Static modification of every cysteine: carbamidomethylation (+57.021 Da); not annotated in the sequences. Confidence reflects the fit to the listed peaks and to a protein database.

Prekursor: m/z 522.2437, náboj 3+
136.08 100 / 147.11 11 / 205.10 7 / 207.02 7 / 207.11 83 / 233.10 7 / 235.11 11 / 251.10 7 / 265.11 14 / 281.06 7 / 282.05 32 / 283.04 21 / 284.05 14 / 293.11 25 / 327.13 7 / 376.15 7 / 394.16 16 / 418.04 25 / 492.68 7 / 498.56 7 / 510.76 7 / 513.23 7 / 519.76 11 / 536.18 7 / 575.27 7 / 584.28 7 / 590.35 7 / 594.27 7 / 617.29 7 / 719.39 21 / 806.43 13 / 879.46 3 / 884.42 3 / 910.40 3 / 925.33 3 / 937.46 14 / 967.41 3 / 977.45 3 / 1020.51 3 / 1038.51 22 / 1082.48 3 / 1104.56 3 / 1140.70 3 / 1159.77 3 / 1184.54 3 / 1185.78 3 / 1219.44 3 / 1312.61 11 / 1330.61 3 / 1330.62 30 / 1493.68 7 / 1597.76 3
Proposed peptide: AYYETMSESDLKK - 99%
Modified residues: none; Chemical formula: C68H105N15O25S; Calculated mass: 1563.7127 Da; Precursor error: -2.2 ppm; Matched intensity: 62%; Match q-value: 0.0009; From protein: 26S proteasome non-ATPase regulatory subunit 2 homolog (LOC101498643, A0A1S2YJP4); Position in protein: 96-108; Order not fixed by the main ion series: S9-K12
Peak annotations: 147.11 = y(1) | 590.35 = y(5) | 719.39 = y(6) | 806.43 = y(7) | 937.46 = y(8) | 1038.51 = y(9) | 519.76 = y(9) 2+ | 584.28 = y(10) 2+ | 1330.62 = y(11) | 1493.68 = y(12) | 498.56 = y(12) 3+ | 235.11 = b(2) | 1020.51 = y(9)-H2O | 510.76 = y(9)-H2O 2+ | 575.27 = y(10)-H2O 2+ | 1312.61 = y(11)-H2O | 207.11 = a(2) | 293.11 = internal YE | 327.13 = internal YY | 136.08 = immonium Y

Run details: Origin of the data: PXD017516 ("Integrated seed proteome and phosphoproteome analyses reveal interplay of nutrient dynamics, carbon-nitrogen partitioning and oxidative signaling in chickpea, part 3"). The sample under study is from Cicer arietinum. Enzyme used for proteolysis: trypsin. The instrument was TripleTOF 6600.